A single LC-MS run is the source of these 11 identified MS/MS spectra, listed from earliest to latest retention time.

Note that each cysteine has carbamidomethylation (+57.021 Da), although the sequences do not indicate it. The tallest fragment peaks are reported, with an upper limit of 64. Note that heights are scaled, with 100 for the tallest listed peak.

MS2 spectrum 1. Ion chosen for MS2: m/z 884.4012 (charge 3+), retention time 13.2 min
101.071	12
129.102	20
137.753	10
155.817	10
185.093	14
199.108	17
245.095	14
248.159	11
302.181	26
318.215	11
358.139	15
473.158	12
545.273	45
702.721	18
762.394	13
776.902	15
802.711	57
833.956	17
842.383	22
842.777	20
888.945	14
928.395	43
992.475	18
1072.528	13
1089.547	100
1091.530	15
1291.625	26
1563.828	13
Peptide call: NDQDKPTEPM[+15.9949]STTTPTEGAKEETK
Match confidence: 90%
Also possible: none
PTMs: oxidation on M10
Protein match: Uncharacterized protein (PTTT1_LOCUS3640, A0A8J9X0G5)
Position in protein: 115-138
Organism: Phaeodactylum tricornutum
Explained peaks: 248.16: y2; 762.39: y7; 992.48: y9; 1089.55: y10; 545.27: y10++; 1291.63: y12; 358.14: b3; 473.16: b4; 928.40: b8; 129.10: y1-H2O; 1072.53: y10-NH3; 199.11: internal PT; 245.10: internal PM[+15.9949]; 101.07: immonium Q

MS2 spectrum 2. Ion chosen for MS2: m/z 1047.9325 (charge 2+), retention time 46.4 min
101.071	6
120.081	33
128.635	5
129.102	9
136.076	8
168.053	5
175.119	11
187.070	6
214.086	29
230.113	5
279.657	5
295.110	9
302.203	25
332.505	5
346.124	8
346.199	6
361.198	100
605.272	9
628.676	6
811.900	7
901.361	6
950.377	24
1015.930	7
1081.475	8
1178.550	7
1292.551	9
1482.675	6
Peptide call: FM[+15.9949]TEDYDKVETDEDWR
Match confidence: 90%
Also possible: none
PTMs: oxidation on M2
Protein match: Uncharacterized protein (PHATRDRAFT_43716, B7FT77)
Position in protein: 167-182
Organism: Phaeodactylum tricornutum
Explained peaks: 175.12: y1; 361.20: y2; 605.27: y4; 950.38: y7; 1292.55: y10; 295.11: b2; 1081.48: b9-CH4SO; 1015.93: p-CH4SO++; 346.12: internal TED; 120.08: immonium F; 136.08: immonium Y

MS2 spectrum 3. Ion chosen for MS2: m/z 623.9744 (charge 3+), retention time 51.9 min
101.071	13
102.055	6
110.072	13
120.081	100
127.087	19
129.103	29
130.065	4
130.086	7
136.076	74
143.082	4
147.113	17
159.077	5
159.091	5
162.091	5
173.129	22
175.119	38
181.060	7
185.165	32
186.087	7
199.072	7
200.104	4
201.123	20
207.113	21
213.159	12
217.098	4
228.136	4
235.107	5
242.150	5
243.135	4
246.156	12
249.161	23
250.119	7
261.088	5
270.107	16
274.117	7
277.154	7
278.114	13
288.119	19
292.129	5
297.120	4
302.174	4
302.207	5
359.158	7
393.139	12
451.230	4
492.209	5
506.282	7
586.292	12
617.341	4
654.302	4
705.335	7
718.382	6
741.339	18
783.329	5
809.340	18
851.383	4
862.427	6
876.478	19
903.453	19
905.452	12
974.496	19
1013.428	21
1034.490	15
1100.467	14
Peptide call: NYDVQYIAGGATQNSIR
Match confidence: 99%
Also possible: none
PTMs: none
Protein match: Adenosine kinase (PHATRDRAFT_51242, B7GCE4)
Position in protein: 54-70
Organism: Phaeodactylum tricornutum
Explained peaks: 175.12: y1; 617.34: y5; 718.38: y6; 903.45: y9; 974.50: y10; 278.11: b2; 393.14: b3; 492.21: b4; 783.33: b6; 261.09: b2-NH3; 250.12: a2; 186.09: internal AGG; 242.15: internal IAG; 101.07: immonium Q; 136.08: immonium Y

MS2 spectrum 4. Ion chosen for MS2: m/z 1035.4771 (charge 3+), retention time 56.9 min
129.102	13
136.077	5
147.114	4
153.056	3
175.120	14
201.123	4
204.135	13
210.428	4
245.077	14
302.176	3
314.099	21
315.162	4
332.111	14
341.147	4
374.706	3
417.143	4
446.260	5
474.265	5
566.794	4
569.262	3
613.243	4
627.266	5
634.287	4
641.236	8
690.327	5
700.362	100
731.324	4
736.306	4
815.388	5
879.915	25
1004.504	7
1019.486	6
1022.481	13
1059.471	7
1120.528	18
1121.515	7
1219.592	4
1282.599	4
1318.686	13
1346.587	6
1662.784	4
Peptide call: DESLSQAM[+15.9949]KPENPPSGGGSVTGFDPEGLER
Match confidence: 90%
Also possible: none
PTMs: oxidation on M8
Protein match: ATPase family AAA domain-containing protein (PTTT1_LOCUS47451, A0A8J9X881)
Position in protein: 11-40
Organism: Phaeodactylum tricornutum
Explained peaks: 175.12: y1; 474.27: y4; 700.36: y6; 815.39: y7; 1019.49: y9; 1120.53: y10; 1219.59: y11; 879.92: y18++; 245.08: b2; 332.11: b3; 731.32: b7; 1346.59: b12; 314.10: b3-H2O; 1282.60: b12-CH4SO; 201.12: internal SL; 341.15: internal PEN

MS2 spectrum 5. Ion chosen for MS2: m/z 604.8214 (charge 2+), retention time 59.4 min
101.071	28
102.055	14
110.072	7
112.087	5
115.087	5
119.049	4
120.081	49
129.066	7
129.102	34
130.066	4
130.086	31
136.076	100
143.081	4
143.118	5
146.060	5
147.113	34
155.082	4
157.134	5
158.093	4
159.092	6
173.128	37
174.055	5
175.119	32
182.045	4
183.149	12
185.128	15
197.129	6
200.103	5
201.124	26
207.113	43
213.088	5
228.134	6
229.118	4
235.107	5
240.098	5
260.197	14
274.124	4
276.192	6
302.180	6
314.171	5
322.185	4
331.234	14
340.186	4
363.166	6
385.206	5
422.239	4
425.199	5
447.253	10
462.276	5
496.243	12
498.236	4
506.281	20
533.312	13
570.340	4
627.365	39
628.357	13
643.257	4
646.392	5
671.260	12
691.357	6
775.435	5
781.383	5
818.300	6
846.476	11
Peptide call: AYQAELAMALK
Match confidence: 99%
Also possible: none
PTMs: none
Protein match: Heat shock protein Hsp70 (HSP70F, B7GE61)
Position in protein: 603-613
Organism: Phaeodactylum tricornutum
Explained peaks: 147.11: y1; 260.20: y2; 331.23: y3; 462.28: y4; 533.31: y5; 646.39: y6; 775.44: y7; 846.48: y8; 235.11: b2; 363.17: b3; 129.10: y1-H2O; 130.09: y1-NH3; 207.11: a2; 274.12: internal AMA; 314.17: internal AEL; 385.21: internal AELA; 101.07: immonium Q; 102.06: immonium E; 136.08: immonium Y

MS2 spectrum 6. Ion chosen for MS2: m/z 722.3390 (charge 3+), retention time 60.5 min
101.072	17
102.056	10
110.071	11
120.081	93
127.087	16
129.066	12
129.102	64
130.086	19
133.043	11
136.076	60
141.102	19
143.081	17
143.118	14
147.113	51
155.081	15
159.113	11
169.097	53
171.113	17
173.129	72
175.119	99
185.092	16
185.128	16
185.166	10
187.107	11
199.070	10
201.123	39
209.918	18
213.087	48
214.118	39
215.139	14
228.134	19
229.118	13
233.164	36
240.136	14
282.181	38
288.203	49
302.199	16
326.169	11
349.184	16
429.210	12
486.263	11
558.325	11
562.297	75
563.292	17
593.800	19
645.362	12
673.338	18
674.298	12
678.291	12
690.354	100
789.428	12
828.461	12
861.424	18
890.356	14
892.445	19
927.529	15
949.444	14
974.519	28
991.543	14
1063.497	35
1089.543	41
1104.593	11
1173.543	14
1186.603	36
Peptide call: AAALDAM[+15.9949]DDLVNCVQGGVSSR
Match confidence: 99%
Also possible: none
PTMs: oxidation on M7
Protein match: Uncharacterized protein (PTTT1_LOCUS21, A0A8J9RY30)
Position in protein: 151-171
Organism: Phaeodactylum tricornutum
Explained peaks: 175.12: y1; 349.18: y3; 562.30: y6; 690.35: y7; 789.43: y8; 949.44: y9; 1063.50: y10; 143.08: b2; 214.12: b3; 890.36: b9; 101.07: immonium Q; 133.04: immonium C(cam)

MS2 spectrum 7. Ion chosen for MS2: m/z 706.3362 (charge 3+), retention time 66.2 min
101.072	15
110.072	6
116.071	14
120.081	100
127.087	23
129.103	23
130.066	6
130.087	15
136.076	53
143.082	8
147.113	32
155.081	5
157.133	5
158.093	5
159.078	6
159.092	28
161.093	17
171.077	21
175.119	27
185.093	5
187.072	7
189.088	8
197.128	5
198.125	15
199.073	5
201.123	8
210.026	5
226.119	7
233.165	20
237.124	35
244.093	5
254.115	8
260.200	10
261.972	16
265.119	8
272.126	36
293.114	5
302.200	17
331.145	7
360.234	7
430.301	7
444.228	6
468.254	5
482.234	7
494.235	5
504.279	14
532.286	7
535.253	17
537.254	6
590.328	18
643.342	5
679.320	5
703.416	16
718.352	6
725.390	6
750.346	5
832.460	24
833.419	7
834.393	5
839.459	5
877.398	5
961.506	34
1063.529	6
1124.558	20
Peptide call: NEIHNAATIFEDNLGSSER
Match confidence: 90%
Also possible: none
PTMs: none
Protein match: Uncharacterized protein (PHATRDRAFT_26635, B7FV45)
Position in protein: 280-298
Organism: Phaeodactylum tricornutum
Explained peaks: 175.12: y1; 535.25: y5; 877.40: y8; 244.09: b2; 494.24: b4; 679.32: b6; 750.35: b7; 158.09: y1-NH3; 110.07: immonium H; 120.08: immonium F

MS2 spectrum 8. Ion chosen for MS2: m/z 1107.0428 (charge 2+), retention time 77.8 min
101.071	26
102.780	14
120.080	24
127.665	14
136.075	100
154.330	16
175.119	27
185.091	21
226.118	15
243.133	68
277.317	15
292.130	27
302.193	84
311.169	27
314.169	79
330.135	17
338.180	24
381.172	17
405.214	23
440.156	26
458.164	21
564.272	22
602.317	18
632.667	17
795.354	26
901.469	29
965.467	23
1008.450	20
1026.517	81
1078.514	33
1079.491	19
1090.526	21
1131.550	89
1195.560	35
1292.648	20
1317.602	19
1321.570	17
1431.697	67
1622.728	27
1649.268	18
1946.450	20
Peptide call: LEAYQLNSVTEGIEAM[+15.9949]ATTR
Match confidence: 90%
Also possible: none
PTMs: oxidation on M16
Protein match: 2-isopropylmalate synthase (PTTT1_LOCUS46617, A0A8J9SG73)
Position in protein: 555-574
Organism: Phaeodactylum tricornutum
Explained peaks: 175.12: y1; 795.35: y7; 965.47: y9; 1195.56: y11; 243.13: b2; 314.17: b3; 901.47: y9-CH4SO; 1431.70: y14-CH4SO; 405.21: internal YQL; 101.07: immonium Q; 136.08: immonium Y

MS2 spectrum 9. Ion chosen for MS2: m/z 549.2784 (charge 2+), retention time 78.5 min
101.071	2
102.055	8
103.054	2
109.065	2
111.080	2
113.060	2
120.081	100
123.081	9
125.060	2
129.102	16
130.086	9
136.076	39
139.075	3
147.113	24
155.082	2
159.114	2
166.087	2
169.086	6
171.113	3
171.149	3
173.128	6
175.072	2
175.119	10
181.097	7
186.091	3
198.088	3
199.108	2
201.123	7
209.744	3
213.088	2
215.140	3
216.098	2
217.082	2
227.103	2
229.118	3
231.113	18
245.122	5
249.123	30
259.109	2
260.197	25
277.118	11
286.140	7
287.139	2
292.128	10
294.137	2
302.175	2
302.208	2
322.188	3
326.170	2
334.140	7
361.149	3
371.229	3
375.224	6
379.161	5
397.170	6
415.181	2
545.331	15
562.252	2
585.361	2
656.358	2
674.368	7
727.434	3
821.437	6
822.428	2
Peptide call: EFFEGLDLK
Match confidence: 99%
Also possible: none
PTMs: none
Protein match: Fe2OG dioxygenase domain-containing protein (PHATR_44178, B5Y5L3)
Position in protein: 60-68
Organism: Phaeodactylum tricornutum
Explained peaks: 147.11: y1; 260.20: y2; 375.22: y3; 545.33: y5; 674.37: y6; 821.44: y7; 277.12: b2; 129.10: y1-H2O; 130.09: y1-NH3; 656.36: y6-H2O; 259.11: b2-H2O; 102.06: a1; 249.12: a2; 171.11: internal GL; 201.12: internal LD-CO; 229.12: internal LD; 286.14: internal GLD; 334.14: internal FEG; 415.18: internal EGLD; 120.08: immonium F

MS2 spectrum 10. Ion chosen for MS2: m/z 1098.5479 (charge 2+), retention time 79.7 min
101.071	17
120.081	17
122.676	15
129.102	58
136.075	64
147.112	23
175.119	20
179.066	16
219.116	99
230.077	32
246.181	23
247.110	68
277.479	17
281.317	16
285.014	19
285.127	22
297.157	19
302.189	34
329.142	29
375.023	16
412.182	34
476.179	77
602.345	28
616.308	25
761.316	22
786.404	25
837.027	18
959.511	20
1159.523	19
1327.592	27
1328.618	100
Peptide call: M[+15.9949]VNDVDFSSLLDNKDQIVK
Match confidence: 90%
Also possible: none
PTMs: oxidation on M1
Protein match: Protein-S-isoprenylcysteine O-methyltransferase (PTTT1_LOCUS21258, A0A8J9X3M7)
Position in protein: 86-104
Organism: Phaeodactylum tricornutum
Explained peaks: 147.11: y1; 246.18: y2; 602.35: y5; 959.51: y8; 247.11: b2; 476.18: b4; 129.10: y1-H2O; 412.18: b4-CH4SO; 219.12: a2; 329.14: internal VND; 101.07: immonium Q; 120.08: immonium F

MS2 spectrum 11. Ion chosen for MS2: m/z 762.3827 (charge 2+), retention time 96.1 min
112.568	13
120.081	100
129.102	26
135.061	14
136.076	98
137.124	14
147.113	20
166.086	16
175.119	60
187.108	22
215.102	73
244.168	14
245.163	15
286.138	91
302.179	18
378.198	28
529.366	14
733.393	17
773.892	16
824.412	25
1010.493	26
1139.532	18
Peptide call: VDAVESVLDFASSGK
Match confidence: 90%
Also possible: none
PTMs: none
Protein match: Mg-protoporphyrin IX chelatase (PHATRDRAFT_50740, B7FTA2)
Position in protein: 313-327
Organism: Phaeodactylum tricornutum
Explained peaks: 147.11: y1; 378.20: y4; 824.41: y8; 215.10: b2; 286.14: b3; 129.10: y1-H2O; 187.11: a2; 120.08: immonium F

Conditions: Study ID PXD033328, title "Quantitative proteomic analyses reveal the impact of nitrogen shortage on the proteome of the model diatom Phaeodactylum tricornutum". Origin (species): Phaeodactylum tricornutum. Recorded for this sample: strain: Pt1 CCMP2561; material: cells; time: 7 days. Peptides were generated by digestion with trypsin. The instrument in this experiment was Q Exactive HF; ions were fragmented by HCD.